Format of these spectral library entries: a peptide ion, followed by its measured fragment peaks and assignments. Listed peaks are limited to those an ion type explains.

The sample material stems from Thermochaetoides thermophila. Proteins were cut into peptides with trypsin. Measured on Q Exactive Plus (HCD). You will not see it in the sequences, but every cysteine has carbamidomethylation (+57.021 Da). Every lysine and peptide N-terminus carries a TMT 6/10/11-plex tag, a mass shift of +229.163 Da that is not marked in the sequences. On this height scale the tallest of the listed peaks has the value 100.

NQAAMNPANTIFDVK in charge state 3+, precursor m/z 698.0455
104.05	4	imm M
120.08	2	imm F
141.10	3	int. PA-CO
169.10	5	int. PA
198.09	4	int. NT-H2O
212.10	2	int. NP
216.10	8	int. NT
230.17	8	intact tag
246.09	6	int. MN
283.14	12	int. NPA
344.21	5	b1
376.27	24	y1
384.19	5	int. PANT
472.27	6	b2
475.34	39	y2
543.31	14	b3
586.35	2	a4
590.37	27	y3
614.34	40	b4
717.39	3	a5
737.44	99	y4
745.39	36	b5
831.43	6	a6
842.40	2	b6-NH3
850.52	16	y5
859.43	100	b6
951.57	9	y6
999.52	3	a8
1027.52	15	b8
1047.60	4	y7-H2O
1048.59	4	y7-NH3
1065.61	12	y7
1141.56	3	b9
1224.60	3	b10-H2O
Confidence in the match: 99%

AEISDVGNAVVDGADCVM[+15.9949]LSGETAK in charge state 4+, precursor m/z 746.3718
102.05	6	imm E
172.07	10	int. GN
230.17	35	intact tag
243.11	9	int. GNA
244.09	9	int. DGA
342.18	6	int. VGNA
359.12	8	int. DGAD
376.27	99	y1
407.14	7	int. CVM[+15.9949]
430.25	13	b2
447.31	44	y2
522.17	6	int. DCVM[+15.9949]
543.33	21	b3
548.36	53	y3
630.37	13	b4
677.40	18	y4
716.42	9	y5-H2O
734.42	83	y5
803.45	13	y6-H2O
821.45	100	y6
844.46	48	b6
901.48	58	b7
916.53	7	y7-H2O
934.54	45	y7
1015.52	16	b8
1017.58	25	y8-CH4SO
1081.58	27	y8
1086.56	49	b9
1185.64	12	b10
Confidence in the match: 99%